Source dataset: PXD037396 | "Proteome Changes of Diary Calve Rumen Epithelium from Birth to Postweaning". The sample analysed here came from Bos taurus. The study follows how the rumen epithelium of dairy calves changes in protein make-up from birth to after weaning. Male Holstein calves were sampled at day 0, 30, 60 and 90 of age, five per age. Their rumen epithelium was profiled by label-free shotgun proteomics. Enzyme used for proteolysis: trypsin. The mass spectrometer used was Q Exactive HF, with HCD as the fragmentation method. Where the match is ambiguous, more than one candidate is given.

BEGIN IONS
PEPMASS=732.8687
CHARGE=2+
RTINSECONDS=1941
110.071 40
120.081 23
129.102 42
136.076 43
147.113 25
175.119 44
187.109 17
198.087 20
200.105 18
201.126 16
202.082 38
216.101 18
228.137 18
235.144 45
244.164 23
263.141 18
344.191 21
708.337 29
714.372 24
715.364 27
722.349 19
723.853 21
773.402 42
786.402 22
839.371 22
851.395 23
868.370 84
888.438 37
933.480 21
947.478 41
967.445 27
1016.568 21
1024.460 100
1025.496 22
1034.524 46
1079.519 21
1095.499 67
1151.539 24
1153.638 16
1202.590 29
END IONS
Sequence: ETTVTAEVQFPSR, probability 0.90
Modifications: none
Molecular formula: C63H101N17O23
Bond coverage: 3 of 12
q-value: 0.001
Species: Bos taurus
Neutral mass: 1463.723 Da
Order not shown by the fragments: E1-V4, A6-S12
Ion assignments: {"F immonium": 120.081, "y1": 175.119, "parent-H2O²⁺": 723.853, "y8": 933.480, "y9": 1034.524}